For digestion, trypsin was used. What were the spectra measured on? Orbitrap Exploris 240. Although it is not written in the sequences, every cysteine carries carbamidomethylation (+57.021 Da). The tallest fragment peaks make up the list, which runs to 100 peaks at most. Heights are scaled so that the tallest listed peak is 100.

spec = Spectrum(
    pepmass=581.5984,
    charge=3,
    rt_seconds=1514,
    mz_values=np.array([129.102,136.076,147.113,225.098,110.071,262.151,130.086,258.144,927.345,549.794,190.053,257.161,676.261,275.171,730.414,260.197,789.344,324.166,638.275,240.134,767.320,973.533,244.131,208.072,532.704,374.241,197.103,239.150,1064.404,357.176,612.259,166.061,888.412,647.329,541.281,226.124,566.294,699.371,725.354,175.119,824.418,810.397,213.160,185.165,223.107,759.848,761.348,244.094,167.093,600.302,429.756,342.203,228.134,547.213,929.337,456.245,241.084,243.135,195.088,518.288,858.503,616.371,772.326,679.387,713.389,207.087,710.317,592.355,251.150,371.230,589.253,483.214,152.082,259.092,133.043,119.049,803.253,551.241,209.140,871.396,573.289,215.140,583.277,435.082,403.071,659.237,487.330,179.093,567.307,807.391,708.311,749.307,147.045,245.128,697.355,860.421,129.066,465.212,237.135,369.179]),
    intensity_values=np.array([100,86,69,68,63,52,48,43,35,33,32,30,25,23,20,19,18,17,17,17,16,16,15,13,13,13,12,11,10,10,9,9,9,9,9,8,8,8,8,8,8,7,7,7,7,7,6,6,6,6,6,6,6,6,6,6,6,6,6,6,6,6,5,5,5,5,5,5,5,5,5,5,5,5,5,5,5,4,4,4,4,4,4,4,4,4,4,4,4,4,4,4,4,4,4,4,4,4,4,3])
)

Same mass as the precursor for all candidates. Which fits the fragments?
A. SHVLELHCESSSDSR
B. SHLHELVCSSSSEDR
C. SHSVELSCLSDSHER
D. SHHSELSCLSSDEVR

SHVLELHCESSSDSR, candidate A. Ion types: b and y; matched: 15 for A, 5 for B, 3 for C and 5 for D.

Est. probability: 99%
Peaks accounted for: imm(H) at 110.071, imm(C(cam)) at 133.043, y1 at 175.119, a2 at 197.103, b2-H2O at 207.087, b2 at 225.098, y2-NH3 at 245.128, y2 at 262.151, b3 at 324.166, VLE internal at 342.203, y9^2+ at 532.704, y5 at 551.241, b5 at 566.294, y10^2+ at 589.253, y6 at 638.275, b6 at 679.387, y12^2+ at 710.317, y7-H2O at 749.307, y13^2+ at 759.848, y7 at 767.320, y8 at 927.345, y9 at 1064.404